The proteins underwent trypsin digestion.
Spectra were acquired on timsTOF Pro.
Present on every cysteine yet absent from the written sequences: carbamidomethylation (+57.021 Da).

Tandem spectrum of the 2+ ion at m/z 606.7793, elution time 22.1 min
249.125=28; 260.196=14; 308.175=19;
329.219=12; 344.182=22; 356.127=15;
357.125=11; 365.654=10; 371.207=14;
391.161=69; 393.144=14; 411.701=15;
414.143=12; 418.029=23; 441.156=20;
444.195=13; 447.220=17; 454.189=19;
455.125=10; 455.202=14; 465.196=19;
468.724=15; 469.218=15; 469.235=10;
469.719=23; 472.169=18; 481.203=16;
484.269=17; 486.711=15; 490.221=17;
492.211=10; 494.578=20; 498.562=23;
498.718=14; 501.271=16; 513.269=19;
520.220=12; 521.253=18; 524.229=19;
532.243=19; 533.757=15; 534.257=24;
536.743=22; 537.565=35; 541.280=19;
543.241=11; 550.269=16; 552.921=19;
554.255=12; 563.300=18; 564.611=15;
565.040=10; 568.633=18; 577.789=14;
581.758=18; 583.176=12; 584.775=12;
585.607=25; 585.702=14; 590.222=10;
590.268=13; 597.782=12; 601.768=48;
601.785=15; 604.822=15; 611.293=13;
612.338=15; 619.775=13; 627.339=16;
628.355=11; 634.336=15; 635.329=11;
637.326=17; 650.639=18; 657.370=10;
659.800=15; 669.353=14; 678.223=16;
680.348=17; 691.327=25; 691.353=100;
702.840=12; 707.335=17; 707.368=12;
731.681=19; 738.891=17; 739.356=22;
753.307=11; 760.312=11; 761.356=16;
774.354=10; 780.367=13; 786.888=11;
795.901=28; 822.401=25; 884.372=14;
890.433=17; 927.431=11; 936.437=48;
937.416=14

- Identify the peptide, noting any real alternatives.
  FENMGAQM(ox)LR
Estimated probability: 0.99

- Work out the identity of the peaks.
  {"y6": 691.35, "b3": 391.16, "y8": 936.44, "a2": 249.13, "y7": 822.40, "y9-H2O^2": 524.23, "y4": 563.30, "y7^2": 411.70, "y8^2": 468.72, "y5": 634.34, "parent-H2O^2": 597.78, "b7-H2O": 760.31}

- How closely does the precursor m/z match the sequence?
  m/z (calc) = 606.7786; error = +1.1 ppm.